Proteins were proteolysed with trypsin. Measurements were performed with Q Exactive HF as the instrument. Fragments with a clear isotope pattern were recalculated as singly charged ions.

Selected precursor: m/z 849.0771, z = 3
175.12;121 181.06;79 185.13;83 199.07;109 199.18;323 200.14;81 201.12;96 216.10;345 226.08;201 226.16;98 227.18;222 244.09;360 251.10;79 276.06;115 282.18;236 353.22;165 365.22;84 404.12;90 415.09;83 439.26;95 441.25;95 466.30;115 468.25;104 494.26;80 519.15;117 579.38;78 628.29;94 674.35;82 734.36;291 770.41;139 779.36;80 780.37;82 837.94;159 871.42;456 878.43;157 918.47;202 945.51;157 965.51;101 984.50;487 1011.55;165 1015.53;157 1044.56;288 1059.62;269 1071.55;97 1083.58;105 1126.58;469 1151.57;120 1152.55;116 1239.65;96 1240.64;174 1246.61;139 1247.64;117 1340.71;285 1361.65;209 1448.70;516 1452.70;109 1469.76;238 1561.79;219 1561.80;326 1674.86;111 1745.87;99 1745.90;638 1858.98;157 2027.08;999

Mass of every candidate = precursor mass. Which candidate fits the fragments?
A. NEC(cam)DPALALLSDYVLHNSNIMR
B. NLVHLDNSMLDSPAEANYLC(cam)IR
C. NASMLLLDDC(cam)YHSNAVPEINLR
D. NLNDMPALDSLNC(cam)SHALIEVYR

A - NEC(cam)DPALALLSDYVLHNSNIMR. b and y ions that find a matching peak: 20 for A, 1 for B, 2 for C and 4 for D.

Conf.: firm
Assignments:
ion	m/z
y1	175.12
AL internal	185.13
LL-CO internal	199.18
LS internal	201.12
a2	216.10
b2-H2O	226.08
LL internal	227.18
b2	244.09
C(cam)D internal	276.06
PALA internal	353.22
b3	404.12
PALAL internal	466.30
b4	519.15
y6	734.36
y14++	837.94
y7	871.42
y17++	965.51
y8	984.50
y19++	1071.55
y9	1083.58
y20++	1151.57
y10	1246.61
y11	1361.65
y12	1448.70
y13	1561.79
y14	1674.86
y15	1745.90
y16	1858.98
y18	2027.08